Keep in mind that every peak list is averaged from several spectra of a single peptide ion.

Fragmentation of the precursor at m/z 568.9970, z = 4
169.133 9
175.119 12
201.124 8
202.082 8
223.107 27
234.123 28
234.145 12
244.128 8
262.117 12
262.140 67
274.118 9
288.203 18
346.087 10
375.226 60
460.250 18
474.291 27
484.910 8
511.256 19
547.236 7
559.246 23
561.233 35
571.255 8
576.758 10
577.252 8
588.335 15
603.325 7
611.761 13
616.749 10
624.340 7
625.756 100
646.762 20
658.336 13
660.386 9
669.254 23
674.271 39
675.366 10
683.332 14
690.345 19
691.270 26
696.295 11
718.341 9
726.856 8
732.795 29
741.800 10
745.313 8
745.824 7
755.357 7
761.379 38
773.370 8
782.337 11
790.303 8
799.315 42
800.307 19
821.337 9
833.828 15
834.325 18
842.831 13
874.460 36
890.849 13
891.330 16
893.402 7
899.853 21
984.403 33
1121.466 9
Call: TREGN(+0.98)DFYHEMTDSN(+0.98)VIDK
Estimated confidence: confident, 99%
Formula: C95H141N25O38S; Theoretical neutral mass: 2271.9590 Da; Bond coverage: 13 of 18; Protein match: ATP synthase subunit beta (atpD, P0ABB4); Order not fixed by the main ion series: T1-N5, D18-K19
Marked peaks: 244.13 [y2-H2O], 262.14 [y2], 375.23 [y3], 474.29 [y4], 559.25 [b5], 561.23 [b9 2+], 576.76 [y10 2+], 577.25 [y10 2+ M+1], 616.75 [b10-H2O 2+], 625.76 [b10 2+], 658.34 [y6-H2O], 674.27 [b6], 691.27 [b11 2+], 732.80 [b12-H2O 2+], 741.80 [b12 2+], 773.37 [y7-H2O], 790.30 [b13-H2O 2+], 799.32 [b13 2+], 821.34 [b7], 833.83 [b14-H2O 2+], 834.33 [b14-NH3 2+], 842.83 [b14 2+], 891.33 [b15-H2O 2+], 984.40 [b8], 1121.47 [b9]

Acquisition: Origin (species): Escherichia coli. Note that fragmentation was by HCD.